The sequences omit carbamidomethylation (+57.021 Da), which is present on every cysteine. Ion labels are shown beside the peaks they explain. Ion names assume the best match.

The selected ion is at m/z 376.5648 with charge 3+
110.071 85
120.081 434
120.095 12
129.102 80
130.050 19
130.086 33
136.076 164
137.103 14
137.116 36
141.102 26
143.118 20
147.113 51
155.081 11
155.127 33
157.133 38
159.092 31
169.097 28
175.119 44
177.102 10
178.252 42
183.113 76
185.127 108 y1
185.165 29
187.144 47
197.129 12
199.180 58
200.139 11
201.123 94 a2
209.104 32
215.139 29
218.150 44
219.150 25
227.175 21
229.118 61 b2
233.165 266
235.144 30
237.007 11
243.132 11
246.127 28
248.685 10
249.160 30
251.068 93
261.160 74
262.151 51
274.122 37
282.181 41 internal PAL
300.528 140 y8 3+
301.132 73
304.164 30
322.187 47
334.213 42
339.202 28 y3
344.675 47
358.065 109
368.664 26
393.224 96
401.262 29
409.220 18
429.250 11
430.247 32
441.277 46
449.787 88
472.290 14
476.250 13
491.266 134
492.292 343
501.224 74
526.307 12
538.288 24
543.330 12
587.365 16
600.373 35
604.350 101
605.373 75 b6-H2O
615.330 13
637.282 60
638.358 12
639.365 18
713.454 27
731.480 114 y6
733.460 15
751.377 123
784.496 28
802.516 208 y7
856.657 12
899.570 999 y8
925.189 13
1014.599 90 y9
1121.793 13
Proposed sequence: LDPALLR[Label:13C(6)15N(4)]PGR[Label:13C(6)15N(4)]
Certainty: low, 40%
Alternatives: LDPALIR[Label:13C(6)15N(4)]PGR[Label:13C(6)15N(4)] (very low, 25%); IDPAILR[Label:13C(6)15N(4)]PGR[Label:13C(6)15N(4)] (very low, 25%)
These differ only by I and L, which have the same mass.

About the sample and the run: The sample is from Homo sapiens. Sample conditions: strain: Jurkat T cells with heavy-labelled Raji B cells; material: PD-1-OST affinity-purified complexes from cell lysate; extract: Strep-Tactin affinity purification. Digested with trypsin. MS used: Orbitrap Fusion Lumos. Note that fragments of known charge are reported as if singly charged.